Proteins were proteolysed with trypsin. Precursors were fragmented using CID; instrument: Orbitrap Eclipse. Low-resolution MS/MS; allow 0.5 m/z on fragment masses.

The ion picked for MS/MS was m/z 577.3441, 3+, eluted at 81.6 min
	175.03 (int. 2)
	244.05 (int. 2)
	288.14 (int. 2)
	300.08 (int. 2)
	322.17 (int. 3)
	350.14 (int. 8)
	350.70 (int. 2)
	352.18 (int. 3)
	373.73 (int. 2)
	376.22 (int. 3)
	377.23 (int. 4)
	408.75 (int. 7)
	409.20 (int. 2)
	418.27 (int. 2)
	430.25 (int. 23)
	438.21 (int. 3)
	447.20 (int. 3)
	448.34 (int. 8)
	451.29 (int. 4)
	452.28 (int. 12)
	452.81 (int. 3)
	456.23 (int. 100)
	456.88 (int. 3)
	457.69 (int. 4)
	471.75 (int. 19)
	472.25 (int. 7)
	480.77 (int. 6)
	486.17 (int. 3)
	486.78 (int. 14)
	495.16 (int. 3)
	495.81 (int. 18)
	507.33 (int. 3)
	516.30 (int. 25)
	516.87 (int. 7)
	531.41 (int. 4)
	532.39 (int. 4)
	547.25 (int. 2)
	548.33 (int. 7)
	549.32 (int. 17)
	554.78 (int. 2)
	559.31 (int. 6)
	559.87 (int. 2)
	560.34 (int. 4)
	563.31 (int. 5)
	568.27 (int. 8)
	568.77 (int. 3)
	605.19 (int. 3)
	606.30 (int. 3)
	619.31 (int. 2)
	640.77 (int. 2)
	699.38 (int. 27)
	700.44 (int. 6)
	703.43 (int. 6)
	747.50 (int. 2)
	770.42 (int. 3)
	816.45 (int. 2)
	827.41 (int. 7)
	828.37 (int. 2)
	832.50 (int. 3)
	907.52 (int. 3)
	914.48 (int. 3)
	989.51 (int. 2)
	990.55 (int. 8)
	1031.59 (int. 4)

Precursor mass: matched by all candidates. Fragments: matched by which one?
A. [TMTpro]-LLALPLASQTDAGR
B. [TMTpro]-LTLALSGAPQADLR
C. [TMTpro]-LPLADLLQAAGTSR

Select B ([TMTpro]-LTLALSGAPQADLR).

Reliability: 0.99
Peak labels: y(2) (288.14), b(1) (418.27), b(6)++ (452.28), y(4)-H2O (456.23), y(9)++ (457.69), b(7)-H2O++ (471.75), b(7)++ (480.77), b(8)++ (516.30), y(6) (699.38), y(6) isotope (700.44), b(4) (703.43), y(7) (770.42), b(5) (816.45), y(8) (827.41), y(8) isotope (828.37), y(9) (914.48), b(8) (1031.59)